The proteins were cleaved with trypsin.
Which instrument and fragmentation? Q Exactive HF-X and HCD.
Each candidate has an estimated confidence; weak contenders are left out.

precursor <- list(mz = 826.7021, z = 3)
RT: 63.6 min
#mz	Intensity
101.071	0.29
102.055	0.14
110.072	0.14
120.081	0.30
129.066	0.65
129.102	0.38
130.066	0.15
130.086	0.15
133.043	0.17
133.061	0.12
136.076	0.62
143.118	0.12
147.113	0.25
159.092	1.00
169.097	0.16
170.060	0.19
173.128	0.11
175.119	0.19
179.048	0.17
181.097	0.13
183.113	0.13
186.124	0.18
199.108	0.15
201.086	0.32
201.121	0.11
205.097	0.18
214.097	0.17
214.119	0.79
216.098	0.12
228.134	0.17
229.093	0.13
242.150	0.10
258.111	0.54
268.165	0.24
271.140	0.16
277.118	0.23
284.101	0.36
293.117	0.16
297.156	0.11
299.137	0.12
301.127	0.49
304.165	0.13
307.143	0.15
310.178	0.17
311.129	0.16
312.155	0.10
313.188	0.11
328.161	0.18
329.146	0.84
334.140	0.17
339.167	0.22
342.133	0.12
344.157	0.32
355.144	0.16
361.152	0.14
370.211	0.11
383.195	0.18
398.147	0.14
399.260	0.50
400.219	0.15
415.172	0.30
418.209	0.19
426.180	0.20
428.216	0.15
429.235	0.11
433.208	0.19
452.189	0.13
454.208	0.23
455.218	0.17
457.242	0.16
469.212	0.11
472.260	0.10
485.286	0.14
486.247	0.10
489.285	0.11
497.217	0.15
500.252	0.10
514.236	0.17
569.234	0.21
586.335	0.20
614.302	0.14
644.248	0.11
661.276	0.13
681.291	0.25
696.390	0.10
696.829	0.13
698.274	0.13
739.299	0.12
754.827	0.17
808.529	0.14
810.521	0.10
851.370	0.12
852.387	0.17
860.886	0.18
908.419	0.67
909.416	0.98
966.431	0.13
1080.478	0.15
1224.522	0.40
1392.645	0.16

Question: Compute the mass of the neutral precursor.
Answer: 2477.084 Da, calculated as (m/z − 1.00728) × 3.

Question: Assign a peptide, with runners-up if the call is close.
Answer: WNNVM(+15.99)PPC(+57.02)APTDLNHEEFYK
Match confidence: 99%

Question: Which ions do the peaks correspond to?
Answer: 102.06 -> imm(E) | 110.07 -> imm(H) | 120.08 -> imm(F) | 129.10 -> y1-H2O | 130.09 -> y1-NH3 | 133.04 -> imm(C(cam)) | 136.08 -> imm(Y) | 147.11 -> y1 | 159.09 -> imm(W) | 284.10 -> b2-NH3 | 301.13 -> b2 | 310.18 -> y2 | 328.16 -> internal NNV | 355.14 -> internal PPC(+57.02) | 361.15 -> internal NVM(+15.99) | 398.15 -> b3-NH3 | 415.17 -> b3 | 426.18 -> internal PPC(+57.02)A | 457.24 -> y3 | 486.25 -> a4 | 497.22 -> b4-NH3 | 514.24 -> b4 | 644.25 -> b5-NH3 | 661.28 -> b5 | 696.83 -> y11^2 | 852.39 -> y6 | 860.89 -> y14^2 | 909.42 -> y15^2 | 966.43 -> y7 | 1080.48 -> y18-H2O^2 | 1392.65 -> y11

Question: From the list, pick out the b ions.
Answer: b2, b3, b4 and b5.

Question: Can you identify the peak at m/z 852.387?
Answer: The peak at m/z 852.387 belongs to y6, i.e. the last 6 residues (HEEFYK), charge 1+.

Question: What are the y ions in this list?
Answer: y1, y2, y3, y6, y7, y11, y14 and y15.